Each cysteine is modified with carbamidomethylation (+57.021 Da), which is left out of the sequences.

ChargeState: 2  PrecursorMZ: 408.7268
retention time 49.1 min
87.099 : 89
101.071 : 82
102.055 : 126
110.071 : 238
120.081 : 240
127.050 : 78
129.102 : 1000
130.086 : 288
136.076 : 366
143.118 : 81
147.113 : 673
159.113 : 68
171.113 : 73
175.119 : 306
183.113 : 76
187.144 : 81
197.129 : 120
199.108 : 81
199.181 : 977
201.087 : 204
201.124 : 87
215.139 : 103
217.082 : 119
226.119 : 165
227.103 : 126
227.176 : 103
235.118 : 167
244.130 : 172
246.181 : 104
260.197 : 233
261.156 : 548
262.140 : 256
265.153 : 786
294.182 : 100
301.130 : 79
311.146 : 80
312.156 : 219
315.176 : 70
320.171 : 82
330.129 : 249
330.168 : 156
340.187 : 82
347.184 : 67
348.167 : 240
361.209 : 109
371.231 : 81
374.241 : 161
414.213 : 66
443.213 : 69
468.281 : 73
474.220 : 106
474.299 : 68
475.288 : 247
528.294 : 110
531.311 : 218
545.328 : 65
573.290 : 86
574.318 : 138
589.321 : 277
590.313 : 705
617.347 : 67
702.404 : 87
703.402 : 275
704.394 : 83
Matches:
1. AEIENIK - tentative
2. EIAEINK - speculative
More than one sequence is compatible with the scan.
Observed mass: 815.439 Da
Assignments for the leading candidate: 147.11 y1; 260.20 y2; 374.24 y3; 201.09 b2; 443.21 b4; 129.10 y1-H2O; 130.09 y1-NH3; 102.06 E immonium

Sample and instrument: Sample details: organism: Cuerna striata; material: spermatostyles (pooled from several males); extract: SDS-PAGE gel slice, in-gel tryptic digest; fraction: gel slice 2. For digestion, trypsin was used. Measurements were performed with Orbitrap Fusion Lumos as the instrument.